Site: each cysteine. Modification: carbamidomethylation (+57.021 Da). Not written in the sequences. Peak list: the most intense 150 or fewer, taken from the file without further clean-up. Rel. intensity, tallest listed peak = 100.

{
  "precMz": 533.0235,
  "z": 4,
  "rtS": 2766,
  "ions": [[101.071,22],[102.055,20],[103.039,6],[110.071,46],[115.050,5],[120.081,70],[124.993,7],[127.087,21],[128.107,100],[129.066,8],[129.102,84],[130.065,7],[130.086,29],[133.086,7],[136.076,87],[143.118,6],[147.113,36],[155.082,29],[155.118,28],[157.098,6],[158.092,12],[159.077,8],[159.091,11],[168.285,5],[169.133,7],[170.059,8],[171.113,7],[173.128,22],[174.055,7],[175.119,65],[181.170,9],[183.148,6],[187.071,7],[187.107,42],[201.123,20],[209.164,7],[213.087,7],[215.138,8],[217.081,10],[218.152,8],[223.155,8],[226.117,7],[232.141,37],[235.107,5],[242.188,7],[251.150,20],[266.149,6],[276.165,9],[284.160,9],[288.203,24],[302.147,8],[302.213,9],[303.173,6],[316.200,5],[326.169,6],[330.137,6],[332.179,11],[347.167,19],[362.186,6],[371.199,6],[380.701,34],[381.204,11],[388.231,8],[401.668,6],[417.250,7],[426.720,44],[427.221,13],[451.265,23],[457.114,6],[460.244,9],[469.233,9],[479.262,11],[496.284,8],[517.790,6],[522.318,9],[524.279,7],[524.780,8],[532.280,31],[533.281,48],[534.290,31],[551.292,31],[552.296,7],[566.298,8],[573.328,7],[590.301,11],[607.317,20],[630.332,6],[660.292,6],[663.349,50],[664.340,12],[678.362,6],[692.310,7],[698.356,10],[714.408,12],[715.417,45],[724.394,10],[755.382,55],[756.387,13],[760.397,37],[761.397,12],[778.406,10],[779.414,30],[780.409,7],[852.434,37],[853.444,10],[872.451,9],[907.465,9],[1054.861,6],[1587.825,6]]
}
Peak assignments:
  175.119 y(1) +R
  232.141 y(2) +G
  347.167 y(3) +N(deam)
  266.149 y(5)(2+) +AL
  872.451 y(9)
  251.150 b(2) +HL
  479.262 b(4) +EV
  607.317 b(5) +Q
  158.092 y(1)-NH3
  330.137 y(3)-NH3
  362.186 b(3)-H2O
  223.155 a(2)
  451.265 a(4)
  101.071 imm(Q)
  102.055 imm(E)
  110.071 imm(H)
Peptide matches:
* HLEVQIVGDEHGNAVALN(deam)GR | highly likely, 90%
Chemical formula: C90H145N29O31
Theoretical neutral mass: 2128.0661 Da
Error: -0.6 ppm
Share of listed intensity explained: 17%
Bond coverage: 8 of 19
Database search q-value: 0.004
Protein match: Acetyl-coa carboxylase (ACC1, B7G7S4)
Organism: Phaeodactylum tricornutum
Order not fixed by the main ion series: H1-L2, E3-V4, I6-H11, G12-V15, A16-L17

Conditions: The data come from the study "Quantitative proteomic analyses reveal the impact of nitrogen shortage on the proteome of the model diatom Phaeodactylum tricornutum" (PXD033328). Species sampled: Phaeodactylum tricornutum. Cleavage enzyme: trypsin. Spectra were recorded on Q Exactive HF using HCD fragmentation.